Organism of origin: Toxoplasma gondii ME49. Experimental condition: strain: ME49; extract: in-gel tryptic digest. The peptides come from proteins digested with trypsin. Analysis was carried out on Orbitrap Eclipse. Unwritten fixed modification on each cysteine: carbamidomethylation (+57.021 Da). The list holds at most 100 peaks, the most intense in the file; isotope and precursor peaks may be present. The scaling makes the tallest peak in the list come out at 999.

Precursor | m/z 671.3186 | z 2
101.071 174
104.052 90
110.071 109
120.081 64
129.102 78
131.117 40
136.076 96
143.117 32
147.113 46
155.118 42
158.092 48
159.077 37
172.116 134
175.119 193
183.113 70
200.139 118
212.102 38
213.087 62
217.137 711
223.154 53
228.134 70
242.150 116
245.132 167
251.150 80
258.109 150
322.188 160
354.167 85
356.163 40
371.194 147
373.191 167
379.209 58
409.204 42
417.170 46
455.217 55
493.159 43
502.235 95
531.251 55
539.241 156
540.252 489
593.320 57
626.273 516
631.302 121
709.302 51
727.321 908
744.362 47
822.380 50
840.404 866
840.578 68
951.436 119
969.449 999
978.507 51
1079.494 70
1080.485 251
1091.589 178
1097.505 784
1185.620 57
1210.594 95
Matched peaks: 175.119 y1; 322.188 y2; 379.209 y3; 539.241 y4; 626.273 y5; 727.321 y6; 840.404 y7; 969.449 y8; 1097.505 y9; 1210.594 y10; 245.132 b2; 373.191 b3; 502.235 b4; 158.092 y1-NH3; 951.436 y8-H2O; 1079.494 y9-H2O; 1080.485 y9-NH3; 540.252 y9-H2O^2; 356.163 b3-NH3; 217.137 a2; 242.150 internal LQ; 258.109 internal QE; 371.194 internal LQE; 101.071 immonium Q; 104.052 immonium M; 120.081 immonium F
Sequences that fit:
1. MLQELTSCGFR (prob. 99%)
Mods: only the fixed ones
Formula: C56H92N16O18S2
Monoisotopic mass: 1340.6217 Da
Share of listed intensity explained: 78%
Bonds covered: 10 of 10
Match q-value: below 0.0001
Protein match: Apical cap protein 1 (TGME49_311480, A0A125YRN8)
Organism: Toxoplasma gondii
Precursor neutral mass: 1340.623 Da
Order taken from the database: none